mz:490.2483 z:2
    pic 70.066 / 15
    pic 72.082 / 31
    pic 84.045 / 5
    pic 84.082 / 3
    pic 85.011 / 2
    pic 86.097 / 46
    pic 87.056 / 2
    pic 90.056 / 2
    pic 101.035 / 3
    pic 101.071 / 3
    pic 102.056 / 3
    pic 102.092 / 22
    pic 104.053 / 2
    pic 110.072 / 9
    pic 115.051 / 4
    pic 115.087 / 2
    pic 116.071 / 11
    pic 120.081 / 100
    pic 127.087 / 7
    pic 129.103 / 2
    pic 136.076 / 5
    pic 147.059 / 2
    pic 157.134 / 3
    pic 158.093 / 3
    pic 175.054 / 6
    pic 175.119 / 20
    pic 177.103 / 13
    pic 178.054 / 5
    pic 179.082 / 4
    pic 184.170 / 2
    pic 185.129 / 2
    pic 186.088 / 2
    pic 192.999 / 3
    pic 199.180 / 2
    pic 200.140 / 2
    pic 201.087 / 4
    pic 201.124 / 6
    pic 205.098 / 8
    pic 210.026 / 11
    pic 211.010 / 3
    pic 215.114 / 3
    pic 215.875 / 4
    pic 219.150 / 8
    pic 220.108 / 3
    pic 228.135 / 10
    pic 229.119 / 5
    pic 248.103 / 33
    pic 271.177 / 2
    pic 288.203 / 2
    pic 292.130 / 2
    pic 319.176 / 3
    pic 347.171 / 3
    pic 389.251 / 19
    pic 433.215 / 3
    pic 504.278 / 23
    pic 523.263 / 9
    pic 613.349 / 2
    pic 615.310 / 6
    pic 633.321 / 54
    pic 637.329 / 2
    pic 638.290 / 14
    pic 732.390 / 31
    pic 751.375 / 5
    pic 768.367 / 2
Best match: no reliable match
Neutral mass: 978.482 Da

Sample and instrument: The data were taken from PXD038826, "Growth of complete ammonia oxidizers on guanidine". Biological source: Candidatus Nitrospira inopinata. Enzymatic digestion was performed using trypsin. The peptide ions were fragmented by HCD; the mass spectrometer was Q Exactive HF.